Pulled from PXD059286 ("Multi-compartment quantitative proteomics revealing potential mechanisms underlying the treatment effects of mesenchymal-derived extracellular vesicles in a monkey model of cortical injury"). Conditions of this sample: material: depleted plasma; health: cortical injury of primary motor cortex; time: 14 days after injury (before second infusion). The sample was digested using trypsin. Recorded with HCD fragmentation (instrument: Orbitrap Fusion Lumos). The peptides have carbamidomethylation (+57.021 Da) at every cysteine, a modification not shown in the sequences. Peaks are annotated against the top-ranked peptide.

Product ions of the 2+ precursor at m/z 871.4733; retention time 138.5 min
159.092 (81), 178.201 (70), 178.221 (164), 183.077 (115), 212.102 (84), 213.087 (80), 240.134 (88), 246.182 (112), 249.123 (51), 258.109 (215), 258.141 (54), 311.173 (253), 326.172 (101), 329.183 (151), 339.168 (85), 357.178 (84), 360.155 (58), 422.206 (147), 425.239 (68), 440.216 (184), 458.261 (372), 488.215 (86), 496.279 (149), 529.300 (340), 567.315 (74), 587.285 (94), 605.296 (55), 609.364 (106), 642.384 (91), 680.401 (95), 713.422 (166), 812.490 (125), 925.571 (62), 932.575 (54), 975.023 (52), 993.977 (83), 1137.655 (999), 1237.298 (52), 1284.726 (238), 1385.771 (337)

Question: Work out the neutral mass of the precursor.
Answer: 1740.932 Da [(m/z − 1.00728) × 2].

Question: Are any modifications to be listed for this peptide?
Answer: No, there is none to report.

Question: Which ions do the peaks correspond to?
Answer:
183.08: b2-H2O
213.09: internal PD
246.18: y2
249.12: internal TF
258.11: b3
326.17: internal PDI
329.18: a4
339.17: b4-H2O
357.18: b4
360.16: internal FPD
425.24: internal PDIV
440.22: b5-H2O
458.26: y4
496.28: internal PDIVA
529.30: y5
587.29: b6-H2O
605.30: b6
609.36: internal PDIVAI
642.38: y6
713.42: y7
812.49: y8
925.57: y9
1137.66: y11
1284.73: y12
1385.77: y13

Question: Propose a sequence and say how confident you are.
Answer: EAGVTFPDIVAIAPDVK
Match probability: 99%

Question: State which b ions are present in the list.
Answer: b3, b4 and b6.

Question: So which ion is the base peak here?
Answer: The ion y11 gives the peak at m/z 1137.655; it corresponds to the last 11 residues (PDIVAIAPDVK), charge 1+.

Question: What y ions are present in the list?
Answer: y2, y4, y5, y6, y7, y8, y9, y11, y12 and y13.